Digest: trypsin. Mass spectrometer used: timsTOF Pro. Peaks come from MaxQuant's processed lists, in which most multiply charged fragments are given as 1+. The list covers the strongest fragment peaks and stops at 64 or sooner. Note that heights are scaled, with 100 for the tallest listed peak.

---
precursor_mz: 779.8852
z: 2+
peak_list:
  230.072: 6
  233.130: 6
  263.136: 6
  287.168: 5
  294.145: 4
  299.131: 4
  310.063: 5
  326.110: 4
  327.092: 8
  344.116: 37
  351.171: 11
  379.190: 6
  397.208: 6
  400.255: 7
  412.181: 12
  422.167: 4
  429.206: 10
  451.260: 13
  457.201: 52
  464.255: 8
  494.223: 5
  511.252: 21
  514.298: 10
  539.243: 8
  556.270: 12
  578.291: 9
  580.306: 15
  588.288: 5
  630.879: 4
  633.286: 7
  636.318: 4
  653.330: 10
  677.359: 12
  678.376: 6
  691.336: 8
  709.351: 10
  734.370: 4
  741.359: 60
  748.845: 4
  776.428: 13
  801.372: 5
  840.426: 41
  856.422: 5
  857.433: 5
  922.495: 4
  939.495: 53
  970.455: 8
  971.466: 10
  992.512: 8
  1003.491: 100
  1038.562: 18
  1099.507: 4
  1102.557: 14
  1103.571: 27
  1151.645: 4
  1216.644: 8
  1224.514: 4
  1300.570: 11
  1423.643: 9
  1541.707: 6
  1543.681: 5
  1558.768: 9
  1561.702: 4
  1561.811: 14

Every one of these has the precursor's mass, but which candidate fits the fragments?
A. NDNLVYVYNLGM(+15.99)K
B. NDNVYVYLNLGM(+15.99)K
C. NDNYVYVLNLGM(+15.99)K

A
The counts of b and y ions that match are 11 for A, 5 for B and 5 for C.

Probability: 99%
Fragment matches: 294.145 y2; 351.171 y3; 464.255 y4; 578.291 y5; 741.359 y6; 840.426 y7; 1003.491 y8; 1102.557 y9; 344.116 b3; 457.201 b4; 556.270 b5; 287.168 y3-CH4SO; 400.255 y4-CH4SO; 514.298 y5-CH4SO; 677.359 y6-CH4SO; 776.428 y7-CH4SO; 939.495 y8-CH4SO; 1038.562 y9-CH4SO; 1151.645 y10-CH4SO; 326.110 b3-H2O; 327.092 b3-NH3; 539.243 b5-NH3; 801.372 b7-NH3; 429.206 a4; 263.136 internal VY